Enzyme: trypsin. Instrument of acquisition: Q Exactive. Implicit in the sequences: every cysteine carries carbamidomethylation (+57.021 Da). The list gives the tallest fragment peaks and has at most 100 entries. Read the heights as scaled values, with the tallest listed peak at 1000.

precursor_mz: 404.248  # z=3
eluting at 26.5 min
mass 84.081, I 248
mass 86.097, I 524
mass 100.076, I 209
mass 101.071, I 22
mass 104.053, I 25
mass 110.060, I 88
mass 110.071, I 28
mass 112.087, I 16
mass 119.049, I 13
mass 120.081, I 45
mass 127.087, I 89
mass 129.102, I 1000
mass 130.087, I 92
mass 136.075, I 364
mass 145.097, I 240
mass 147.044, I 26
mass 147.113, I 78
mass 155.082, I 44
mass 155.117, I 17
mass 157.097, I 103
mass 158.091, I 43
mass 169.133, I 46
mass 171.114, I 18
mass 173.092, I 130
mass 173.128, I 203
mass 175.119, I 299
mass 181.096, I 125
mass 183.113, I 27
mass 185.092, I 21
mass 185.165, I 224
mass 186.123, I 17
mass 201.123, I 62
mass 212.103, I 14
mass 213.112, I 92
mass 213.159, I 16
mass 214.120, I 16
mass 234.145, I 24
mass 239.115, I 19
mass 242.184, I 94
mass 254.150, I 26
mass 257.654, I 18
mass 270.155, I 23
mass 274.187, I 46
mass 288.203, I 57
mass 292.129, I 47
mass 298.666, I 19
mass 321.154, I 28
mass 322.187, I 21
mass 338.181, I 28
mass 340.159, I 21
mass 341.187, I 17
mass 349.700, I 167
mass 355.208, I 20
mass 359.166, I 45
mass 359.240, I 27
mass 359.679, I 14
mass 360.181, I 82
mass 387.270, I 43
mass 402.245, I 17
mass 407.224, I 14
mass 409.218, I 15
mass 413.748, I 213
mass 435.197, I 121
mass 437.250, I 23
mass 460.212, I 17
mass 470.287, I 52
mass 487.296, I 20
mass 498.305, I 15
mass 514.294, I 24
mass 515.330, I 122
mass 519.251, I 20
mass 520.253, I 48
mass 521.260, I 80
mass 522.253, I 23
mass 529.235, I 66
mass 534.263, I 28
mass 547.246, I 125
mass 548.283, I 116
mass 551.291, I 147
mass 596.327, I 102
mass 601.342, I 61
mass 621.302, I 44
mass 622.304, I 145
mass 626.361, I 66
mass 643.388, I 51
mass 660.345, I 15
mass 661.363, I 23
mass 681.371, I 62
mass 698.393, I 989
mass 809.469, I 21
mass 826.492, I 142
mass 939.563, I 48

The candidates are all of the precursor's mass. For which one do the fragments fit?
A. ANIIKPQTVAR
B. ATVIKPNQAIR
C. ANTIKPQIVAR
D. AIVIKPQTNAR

Answer: B (ATVIKPNQAIR). Matching b and y ions: 1 for A, 12 for B, 1 for C and 1 for D.

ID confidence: 99%
Ion assignments: imm. K-NH3 (84.081), imm. L/I (86.097), imm. Q (101.071), imm. R-NH3 (112.087), a2 (145.097), b2-H2O (155.082), y1-NH3 (158.091), b2 (173.092), y1 (175.119), b3-H2O (254.150), y2 (288.203), int. PNQ (340.159), y6-NH3++ (341.187), y6++ (349.700), y3 (359.240), y7++ (413.748), y8++ (470.287), y4 (487.296), y5 (601.342), y6-NH3 (681.371), y6 (698.393), y7-NH3 (809.469), y7 (826.492), y8 (939.563)